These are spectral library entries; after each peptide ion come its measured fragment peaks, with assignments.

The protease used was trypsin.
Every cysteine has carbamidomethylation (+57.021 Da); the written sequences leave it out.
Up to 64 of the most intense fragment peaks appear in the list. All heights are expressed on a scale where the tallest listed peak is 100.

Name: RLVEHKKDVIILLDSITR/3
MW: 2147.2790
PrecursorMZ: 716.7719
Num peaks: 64
227.178 12 int. II
253.167 14 b2-NH3
298.145 11
318.186 14 b5^2+
341.269 21 a3
382.233 24 b6^2+
382.736 24
390.749 13
417.200 12 int. DSIT
428.762 16
429.236 14 int. LLDS
432.259 12
437.780 11
438.271 18
446.282 11 b7^2+
453.285 14
455.287 12 int. ILLD
458.279 10 y4-H2O
470.313 64 a4
471.294 19 int. KKDV
476.286 87 y4
481.286 14
494.787 26 b8-H2O^2+
496.317 10
498.306 100 b4
503.794 42 b8^2+
515.330 15
524.313 19
531.323 15
538.333 16
539.336 29
542.325 12
551.327 12
553.329 57 b9^2+
560.339 12
560.839 31
574.031 11
590.341 12
591.309 38 y5
595.879 18
601.362 10 b10-NH3^2+
607.368 47 a5
608.385 12
609.873 16 b10^2+
610.375 16 b10^2+ 13C
618.347 13
634.374 10
635.368 69 b5
636.363 21
652.394 80
687.385 13
704.398 58 y6
747.447 10
763.461 58 b6
781.495 13
817.480 97 y7
930.562 63 y8
1006.584 25 b8
1007.601 12
1043.654 36 y9
1142.721 16 y10
1143.714 19
1257.739 17 y11
1258.742 23 y11 13C
Match confidence: confident

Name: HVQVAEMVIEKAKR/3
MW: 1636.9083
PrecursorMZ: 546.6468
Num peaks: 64
228.133 19 int. VQ
228.139 19
237.140 17
240.134 17 int. EK-H2O
258.149 8 int. EK
286.190 11 y2-NH3
297.158 11
311.170 8 int. EKA-H2O
327.203 13 int. VQV
328.235 7 int. KAK
329.183 21 int. EKA
330.153 44
332.126 22 int. AEM
336.193 10
338.142 8
347.184 84 b3-H2O
348.170 24 b3-NH3
357.226 17 y3-NH3
365.194 58 b3
371.230 7 int. IEK
374.253 16 y3
398.240 8 int. VQVA
411.191 14
414.266 8
424.245 8
424.259 15
432.202 8
436.235 8
436.272 16
438.222 7
442.270 15 int. IEKA
449.220 8
463.275 7
464.264 100 b4
485.321 26 y4-NH3
502.349 64 y4
530.269 7
535.301 29 b5
541.254 7
541.334 9
565.301 7
566.285 8
571.364 9
581.344 10
614.361 15 y5-NH3
614.378 10
629.309 7
631.393 66 y5
636.355 14
639.322 10
664.345 57 b6
718.394 8
727.447 22 y6-NH3
744.481 54 y6
745.475 17
767.391 11
795.373 9
816.500 8
843.549 19 y7
956.561 7
974.574 15 y8
975.604 10
1103.628 14 y9
1174.682 8 y10
Match confidence: confident